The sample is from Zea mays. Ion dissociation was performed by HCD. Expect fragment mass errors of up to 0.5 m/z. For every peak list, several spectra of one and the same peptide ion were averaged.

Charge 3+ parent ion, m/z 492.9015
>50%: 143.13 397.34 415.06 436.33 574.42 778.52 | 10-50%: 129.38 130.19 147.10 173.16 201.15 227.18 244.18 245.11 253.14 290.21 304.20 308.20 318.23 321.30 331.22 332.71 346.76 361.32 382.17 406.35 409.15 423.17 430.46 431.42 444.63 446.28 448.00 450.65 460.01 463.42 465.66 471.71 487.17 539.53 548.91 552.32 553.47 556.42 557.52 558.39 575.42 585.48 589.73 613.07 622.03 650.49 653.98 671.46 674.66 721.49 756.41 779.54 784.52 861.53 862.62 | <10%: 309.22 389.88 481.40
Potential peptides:
  GLHDEM(+15.99)GFSRPSK [very high]
Modified residues: oxidation on M6
Chemical formula: C62H97N19O21S
Share of listed intensity explained: 38%
Cleavages seen: 10 of 12
Annotation: 143.13 a2+, 147.10 y1+, 244.18 y4++, 290.21 b3-H2O+, 308.20 b3+, 331.22 y3+, 361.32 y6++, 389.88 y7++, 423.17 b4+, 436.33 y11+++, 463.42 y8++, 552.32 b5+, 574.42 y5+, 575.42 y5+ isotope, 585.48 y10++, 653.98 y11++, 721.49 y6+, 756.41 b7+, 778.52 y7+, 779.54 y7+ isotope